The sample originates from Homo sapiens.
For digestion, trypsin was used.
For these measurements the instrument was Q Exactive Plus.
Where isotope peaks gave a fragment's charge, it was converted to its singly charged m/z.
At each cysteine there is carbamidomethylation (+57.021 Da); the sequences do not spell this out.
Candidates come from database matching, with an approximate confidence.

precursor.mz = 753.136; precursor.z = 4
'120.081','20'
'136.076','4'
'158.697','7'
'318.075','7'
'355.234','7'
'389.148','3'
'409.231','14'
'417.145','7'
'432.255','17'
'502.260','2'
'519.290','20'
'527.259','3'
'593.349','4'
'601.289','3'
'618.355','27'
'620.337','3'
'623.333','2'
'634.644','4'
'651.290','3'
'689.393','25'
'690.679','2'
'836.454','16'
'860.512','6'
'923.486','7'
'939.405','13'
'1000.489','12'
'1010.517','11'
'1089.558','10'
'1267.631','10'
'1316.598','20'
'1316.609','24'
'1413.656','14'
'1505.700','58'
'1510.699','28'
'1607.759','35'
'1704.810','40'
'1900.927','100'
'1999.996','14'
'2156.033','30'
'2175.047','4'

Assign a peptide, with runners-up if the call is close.
ARLCPESGDSSRPPPPPVVSSFAVSGTVR
Match probability: 99%

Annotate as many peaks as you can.
432.255 y4, 519.290 y5 +S, 618.355 y6 +V, 689.393 y7 +A, 836.454 y8 +F, 923.486 y9 +S, 1010.517 y10 +S, 1316.598 b12, 1413.656 b13 +P, 1510.699 b14 +P, 1607.759 b15 +P, 1704.810 b16 +P, 601.289 b17^3+ +P, 1900.927 b18 +V, 1999.996 b19 +V, 1000.489 b19^2+, 502.260 y5-NH3, 1089.558 y22-H2O^2+, 2156.033 b21-H2O, 120.081 immonium F

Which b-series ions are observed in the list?
b12, b13, b14, b15, b16, b17, b18 and b19.